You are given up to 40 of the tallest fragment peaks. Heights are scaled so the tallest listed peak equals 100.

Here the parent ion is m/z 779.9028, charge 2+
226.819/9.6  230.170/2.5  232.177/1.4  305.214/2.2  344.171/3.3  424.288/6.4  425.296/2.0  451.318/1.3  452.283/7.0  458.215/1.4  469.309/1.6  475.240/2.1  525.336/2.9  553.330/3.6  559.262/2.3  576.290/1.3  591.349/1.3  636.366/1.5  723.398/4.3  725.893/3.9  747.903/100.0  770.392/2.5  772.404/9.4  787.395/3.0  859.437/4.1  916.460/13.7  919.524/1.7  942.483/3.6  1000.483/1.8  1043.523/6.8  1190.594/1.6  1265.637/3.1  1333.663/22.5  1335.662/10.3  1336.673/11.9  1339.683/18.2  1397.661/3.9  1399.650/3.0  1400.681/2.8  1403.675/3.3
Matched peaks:
- 475.240: y3 +NWR
- 576.290: y4 +T
- 772.404: y6 +PV
- 859.437: y7 +S
- 452.283: b1 +(tmtpro)-F
- 553.330: b2 +T
- 787.395: b4 +M(ox)S
- 344.171: y2-NH3
- 458.215: y3-NH3
- 559.262: y4-NH3
- 942.483: y8-CH4SO
- 1043.523: y9-CH4SO
- 636.366: b3-CH4SO
- 723.398: b4-CH4SO
- 919.524: b6-CH4SO
- 424.288: a1
- 525.336: a2
- 747.903: precursor-CH4SO(2+)
- 305.214: whole tag
Best match: (tmtpro)-FTM(ox)SPVTNWR - 99%
PTMs: a TMTpro tag on the N-terminus and oxidation on M3
Calculated monoisotopic mass: 1557.7934 Da
Precursor mass error: -1.5 ppm
Explained intensity: 58%
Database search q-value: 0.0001
Species: Bdellovibrio bacteriovorus
Order taken from the database: P5-V6, N8-R10

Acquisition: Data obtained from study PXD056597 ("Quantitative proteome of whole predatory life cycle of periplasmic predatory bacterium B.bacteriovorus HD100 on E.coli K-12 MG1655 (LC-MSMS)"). The analysed material came from Bdellovibrio bacteriovorus HD100. Conditions of this sample: strain: HD100 and K-12 MG1655; material: cell pellet; genotype: wild type; medium: Ca/HEPES buffer. Protease: trypsin. Mass spectrometer used: Orbitrap Fusion Lumos.